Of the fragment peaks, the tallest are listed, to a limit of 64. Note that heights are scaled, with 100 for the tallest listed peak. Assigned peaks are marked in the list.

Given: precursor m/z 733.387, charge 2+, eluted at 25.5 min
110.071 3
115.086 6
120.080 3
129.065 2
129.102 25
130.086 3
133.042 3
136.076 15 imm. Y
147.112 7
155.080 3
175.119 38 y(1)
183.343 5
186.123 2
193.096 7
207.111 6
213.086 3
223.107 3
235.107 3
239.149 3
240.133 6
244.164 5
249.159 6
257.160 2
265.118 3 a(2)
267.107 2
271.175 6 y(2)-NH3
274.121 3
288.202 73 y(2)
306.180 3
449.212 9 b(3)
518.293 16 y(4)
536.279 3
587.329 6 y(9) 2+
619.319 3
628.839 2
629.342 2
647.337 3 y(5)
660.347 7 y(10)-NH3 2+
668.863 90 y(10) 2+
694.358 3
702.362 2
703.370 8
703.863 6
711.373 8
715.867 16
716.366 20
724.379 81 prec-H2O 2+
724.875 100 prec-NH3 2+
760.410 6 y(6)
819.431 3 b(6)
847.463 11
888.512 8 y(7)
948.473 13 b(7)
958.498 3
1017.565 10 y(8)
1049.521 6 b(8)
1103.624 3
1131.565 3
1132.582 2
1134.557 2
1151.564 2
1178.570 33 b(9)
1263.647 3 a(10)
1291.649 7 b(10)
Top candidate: EYREKIETELR, probability 0.99
Modifications: none
Explained intensity: 72%
Bonds covered: 10 of 10
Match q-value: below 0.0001
From protein: 14-3-3 protein zeta/delta (YWHAZ, P63104)
Position in protein: 81-91
Species: Homo sapiens
Residues whose order the peaks leave open: none

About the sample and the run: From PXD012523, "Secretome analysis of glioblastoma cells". Species: Homo sapiens. The sample: strain: LN308 glioblastoma cell line; material: conditioned medium (secretome); medium: serum-free DMEM; extract: ethanol-precipitated proteins, tryptic digest. The protease here was trypsin. Tandem mass spectra were obtained on Q Exactive by means of HCD fragmentation.